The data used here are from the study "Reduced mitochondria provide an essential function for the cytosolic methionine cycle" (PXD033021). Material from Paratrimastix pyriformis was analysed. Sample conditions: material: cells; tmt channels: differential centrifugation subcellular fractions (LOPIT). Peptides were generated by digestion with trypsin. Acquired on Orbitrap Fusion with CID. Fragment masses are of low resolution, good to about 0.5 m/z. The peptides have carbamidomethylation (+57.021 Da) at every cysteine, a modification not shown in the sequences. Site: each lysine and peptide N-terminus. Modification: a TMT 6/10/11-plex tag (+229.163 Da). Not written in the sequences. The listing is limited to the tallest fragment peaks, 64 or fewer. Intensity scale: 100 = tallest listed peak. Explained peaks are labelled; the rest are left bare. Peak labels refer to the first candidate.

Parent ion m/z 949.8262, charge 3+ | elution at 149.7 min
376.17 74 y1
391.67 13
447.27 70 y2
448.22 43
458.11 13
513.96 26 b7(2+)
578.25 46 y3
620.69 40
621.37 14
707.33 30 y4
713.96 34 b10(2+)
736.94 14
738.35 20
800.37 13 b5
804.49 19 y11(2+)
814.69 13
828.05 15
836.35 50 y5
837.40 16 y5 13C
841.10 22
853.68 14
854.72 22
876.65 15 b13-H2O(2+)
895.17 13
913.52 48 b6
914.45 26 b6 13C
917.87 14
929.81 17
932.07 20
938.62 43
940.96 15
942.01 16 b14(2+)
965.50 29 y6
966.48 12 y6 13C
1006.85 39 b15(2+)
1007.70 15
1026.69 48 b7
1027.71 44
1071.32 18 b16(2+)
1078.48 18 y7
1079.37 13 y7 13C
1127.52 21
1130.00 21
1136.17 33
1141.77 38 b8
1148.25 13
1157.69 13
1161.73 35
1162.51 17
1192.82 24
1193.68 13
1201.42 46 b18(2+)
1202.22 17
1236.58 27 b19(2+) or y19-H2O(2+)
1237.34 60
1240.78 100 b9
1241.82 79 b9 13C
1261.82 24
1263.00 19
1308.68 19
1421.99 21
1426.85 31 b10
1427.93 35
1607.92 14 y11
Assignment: QLNQSIIDVWNDNLEEEMAK - 0.99
PTMs: only the fixed ones
Elemental formula: C118[13C]8H201N29[15N]2O41S
Monoisotopic mass: 2846.4526 Da
Mass error: +1.5 ppm
Intensity explained: 55%
Cleavages seen: 13 of 19
Source protein: poly(A)-specific ribonuclease (PAPYR_7742, A0ABQ8UDQ9)
Residues: 357-376
Taxon: Paratrimastix pyriformis
Stretches of unproven order: Q1-S5, N11-N13